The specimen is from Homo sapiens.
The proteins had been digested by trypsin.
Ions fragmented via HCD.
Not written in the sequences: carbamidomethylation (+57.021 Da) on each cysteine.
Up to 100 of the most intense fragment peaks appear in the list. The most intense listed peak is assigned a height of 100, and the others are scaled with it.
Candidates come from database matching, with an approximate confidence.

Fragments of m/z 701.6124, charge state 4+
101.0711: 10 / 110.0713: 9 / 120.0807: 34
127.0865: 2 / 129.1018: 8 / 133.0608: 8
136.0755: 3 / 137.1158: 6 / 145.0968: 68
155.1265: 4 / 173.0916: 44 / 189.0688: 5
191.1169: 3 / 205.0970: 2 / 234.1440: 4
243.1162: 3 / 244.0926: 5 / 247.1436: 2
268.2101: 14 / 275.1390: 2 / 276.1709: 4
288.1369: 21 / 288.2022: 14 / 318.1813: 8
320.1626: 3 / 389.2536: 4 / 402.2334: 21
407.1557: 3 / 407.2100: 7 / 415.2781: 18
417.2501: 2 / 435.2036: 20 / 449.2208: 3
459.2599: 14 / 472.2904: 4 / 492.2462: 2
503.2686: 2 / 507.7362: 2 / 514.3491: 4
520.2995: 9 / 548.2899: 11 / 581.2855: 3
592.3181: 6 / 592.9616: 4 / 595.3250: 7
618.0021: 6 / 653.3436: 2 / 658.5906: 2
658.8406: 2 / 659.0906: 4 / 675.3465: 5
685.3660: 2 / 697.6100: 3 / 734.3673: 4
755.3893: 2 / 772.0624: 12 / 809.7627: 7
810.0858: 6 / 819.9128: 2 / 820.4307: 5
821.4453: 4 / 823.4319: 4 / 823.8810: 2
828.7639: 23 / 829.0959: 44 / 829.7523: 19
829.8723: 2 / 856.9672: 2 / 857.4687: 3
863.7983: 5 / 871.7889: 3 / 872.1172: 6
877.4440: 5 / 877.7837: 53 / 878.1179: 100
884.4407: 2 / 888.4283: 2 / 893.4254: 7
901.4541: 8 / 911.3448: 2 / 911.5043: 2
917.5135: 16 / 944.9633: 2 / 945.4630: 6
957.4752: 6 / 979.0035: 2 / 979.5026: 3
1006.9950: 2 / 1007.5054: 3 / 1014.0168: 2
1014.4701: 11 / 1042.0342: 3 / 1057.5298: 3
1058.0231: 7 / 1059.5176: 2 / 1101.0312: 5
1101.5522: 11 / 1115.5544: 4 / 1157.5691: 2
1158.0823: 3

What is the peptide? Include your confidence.
TAFGIISTVKKPRPSEGDEDCLPASK - near certain, 99%

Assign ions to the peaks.
120.0807 (immonium F), 129.1018 (y1-H2O+), 145.0968 (a2+), 173.0916 (b2+), 234.1440 (y2+), 318.1813 (internal FGI), 320.1626 (b3+), 402.2334 (y4+), 658.5906 (y24++++), 658.8406 (y24++++ isotope), 659.0906 (y24++++ 2nd isotope), 675.3465 (y6+), 734.3673 (y20+++), 772.0624 (y21+++), 809.7627 (y22+++), 828.7639 (y23+++), 829.0959 (y23+++ isotope), 877.7837 (y24+++), 878.1179 (y24+++ isotope), 893.4254 (y16++), 901.4541 (y25+++), 957.4752 (y17++), 1006.9950 (y18++), 1007.5054 (y18++ isotope), 1057.5298 (y19++), 1058.0231 (y19++ isotope), 1101.0312 (y20++), 1157.5691 (y21++)